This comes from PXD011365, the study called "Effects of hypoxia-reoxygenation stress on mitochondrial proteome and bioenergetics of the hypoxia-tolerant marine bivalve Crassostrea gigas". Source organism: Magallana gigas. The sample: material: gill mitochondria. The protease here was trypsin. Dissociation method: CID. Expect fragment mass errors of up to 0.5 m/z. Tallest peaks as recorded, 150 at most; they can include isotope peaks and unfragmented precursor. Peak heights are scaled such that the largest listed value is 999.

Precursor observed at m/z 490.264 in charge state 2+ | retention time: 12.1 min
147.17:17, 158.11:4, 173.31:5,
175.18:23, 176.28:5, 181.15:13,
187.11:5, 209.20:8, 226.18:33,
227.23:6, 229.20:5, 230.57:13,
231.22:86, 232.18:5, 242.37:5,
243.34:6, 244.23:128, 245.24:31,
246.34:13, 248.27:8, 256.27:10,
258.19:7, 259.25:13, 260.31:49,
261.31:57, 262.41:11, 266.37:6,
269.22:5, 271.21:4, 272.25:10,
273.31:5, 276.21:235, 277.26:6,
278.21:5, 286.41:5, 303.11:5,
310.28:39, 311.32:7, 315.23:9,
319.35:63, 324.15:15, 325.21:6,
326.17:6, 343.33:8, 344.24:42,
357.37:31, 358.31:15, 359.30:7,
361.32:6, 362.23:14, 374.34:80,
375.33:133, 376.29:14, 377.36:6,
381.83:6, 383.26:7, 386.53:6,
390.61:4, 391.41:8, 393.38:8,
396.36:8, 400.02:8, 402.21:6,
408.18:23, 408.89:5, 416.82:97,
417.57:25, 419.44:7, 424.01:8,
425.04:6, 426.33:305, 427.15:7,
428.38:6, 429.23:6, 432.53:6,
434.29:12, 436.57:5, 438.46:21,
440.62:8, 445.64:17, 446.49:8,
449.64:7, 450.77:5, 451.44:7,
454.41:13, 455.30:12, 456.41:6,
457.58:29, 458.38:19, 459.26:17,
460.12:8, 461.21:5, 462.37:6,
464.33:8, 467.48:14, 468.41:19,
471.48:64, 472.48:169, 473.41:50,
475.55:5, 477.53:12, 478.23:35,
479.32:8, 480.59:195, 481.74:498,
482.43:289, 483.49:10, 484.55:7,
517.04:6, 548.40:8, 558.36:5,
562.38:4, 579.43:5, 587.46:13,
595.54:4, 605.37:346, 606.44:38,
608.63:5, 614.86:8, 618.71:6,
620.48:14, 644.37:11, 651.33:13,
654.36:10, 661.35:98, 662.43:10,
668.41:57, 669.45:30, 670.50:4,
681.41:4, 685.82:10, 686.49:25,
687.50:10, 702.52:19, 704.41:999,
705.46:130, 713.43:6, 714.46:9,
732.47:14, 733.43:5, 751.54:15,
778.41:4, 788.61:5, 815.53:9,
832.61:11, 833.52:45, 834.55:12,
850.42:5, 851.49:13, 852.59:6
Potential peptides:
  FKVGNDATK (very strong)
Modified residues: none | Monoisotopic mass: 978.5134 Da | Intensity explained: 52% | Bond coverage: 5 of 8 | Order taken from the database: G4-D6, A7-T8
Peak annotations: 319.35 y3, 605.37 y6, 704.41 y7, 416.82 y8^2, 276.21 b2, 375.33 b3, 661.35 b6, 833.52 b8, 231.22 y2-NH3, 686.49 y7-H2O, 357.37 b3-H2O, 481.74 parent-H2O^2, 376.29 b3 13C, 606.44 y6 13C, 662.43 b6 13C, 687.50 y7-H2O 13C, 705.46 y7 13C, 834.55 b8 13C